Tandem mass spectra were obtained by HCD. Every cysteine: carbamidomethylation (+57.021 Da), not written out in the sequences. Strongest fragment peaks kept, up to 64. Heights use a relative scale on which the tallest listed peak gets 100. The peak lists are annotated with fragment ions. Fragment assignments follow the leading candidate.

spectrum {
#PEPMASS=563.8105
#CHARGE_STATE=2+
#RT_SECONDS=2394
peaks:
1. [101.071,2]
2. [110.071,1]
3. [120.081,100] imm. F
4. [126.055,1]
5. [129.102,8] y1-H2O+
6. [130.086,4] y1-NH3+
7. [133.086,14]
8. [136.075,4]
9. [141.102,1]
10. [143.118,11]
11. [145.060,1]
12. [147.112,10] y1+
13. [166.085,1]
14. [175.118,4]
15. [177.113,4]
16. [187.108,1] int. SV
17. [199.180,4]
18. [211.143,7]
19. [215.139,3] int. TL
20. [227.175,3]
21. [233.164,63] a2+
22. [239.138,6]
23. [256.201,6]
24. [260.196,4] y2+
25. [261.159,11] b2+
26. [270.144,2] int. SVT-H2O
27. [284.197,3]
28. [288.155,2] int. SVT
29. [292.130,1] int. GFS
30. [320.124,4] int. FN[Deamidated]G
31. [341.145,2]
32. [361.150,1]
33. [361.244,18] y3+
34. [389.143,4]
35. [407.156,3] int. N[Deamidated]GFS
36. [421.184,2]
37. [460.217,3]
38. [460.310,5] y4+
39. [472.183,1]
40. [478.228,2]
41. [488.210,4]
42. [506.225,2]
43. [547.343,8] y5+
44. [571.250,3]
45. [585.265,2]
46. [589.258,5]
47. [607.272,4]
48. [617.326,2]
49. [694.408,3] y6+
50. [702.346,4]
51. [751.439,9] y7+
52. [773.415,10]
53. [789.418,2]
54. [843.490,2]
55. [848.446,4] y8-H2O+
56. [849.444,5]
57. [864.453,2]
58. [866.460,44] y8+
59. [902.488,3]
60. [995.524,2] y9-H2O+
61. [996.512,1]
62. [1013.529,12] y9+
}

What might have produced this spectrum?
IFN[Deamidated]GFSVTLK
Posterior probability: 0.99

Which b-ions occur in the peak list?
b2.

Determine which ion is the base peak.
The ion imm. F gives the peak at m/z 120.081; it corresponds to the immonium ion of phenylalanine.